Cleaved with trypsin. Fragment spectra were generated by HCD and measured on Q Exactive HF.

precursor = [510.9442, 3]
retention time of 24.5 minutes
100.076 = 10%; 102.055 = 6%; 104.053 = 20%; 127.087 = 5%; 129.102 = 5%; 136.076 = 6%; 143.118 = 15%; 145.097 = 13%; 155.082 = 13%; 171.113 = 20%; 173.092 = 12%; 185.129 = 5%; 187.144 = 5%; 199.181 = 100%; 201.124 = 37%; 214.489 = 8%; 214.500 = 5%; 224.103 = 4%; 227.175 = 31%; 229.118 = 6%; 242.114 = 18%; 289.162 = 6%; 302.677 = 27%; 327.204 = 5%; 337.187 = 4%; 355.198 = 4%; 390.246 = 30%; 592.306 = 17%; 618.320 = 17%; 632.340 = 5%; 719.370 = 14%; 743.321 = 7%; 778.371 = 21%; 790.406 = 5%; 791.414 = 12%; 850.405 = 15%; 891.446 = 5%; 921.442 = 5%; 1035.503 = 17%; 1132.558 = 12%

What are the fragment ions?
390.25  y3 +SRK
592.31  y5 +SD
778.37  y7 +GE
891.45  y8 +L
1035.50  y10 +GS
1132.56  y11 +P
227.18  b2 +II
129.10  y1-H2O
199.18  a2
127.09  PG-CO internal
143.12  LG-CO internal
145.10  AT-CO internal
155.08  PG internal
171.11  LG internal
173.09  AT internal
185.13  IA internal
201.12  SL internal
224.10  PGS-H2O internal
242.11  PGS internal
355.20  PGSL internal
102.06  E immonium

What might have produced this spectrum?
IIATPGSLGESDSRK
P(correct): 0.99

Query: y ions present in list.
y3, y5, y7, y8, y10 and y11.

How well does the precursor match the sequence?
The m/z should be 510.9423 in theory, so the error is +3.8 ppm.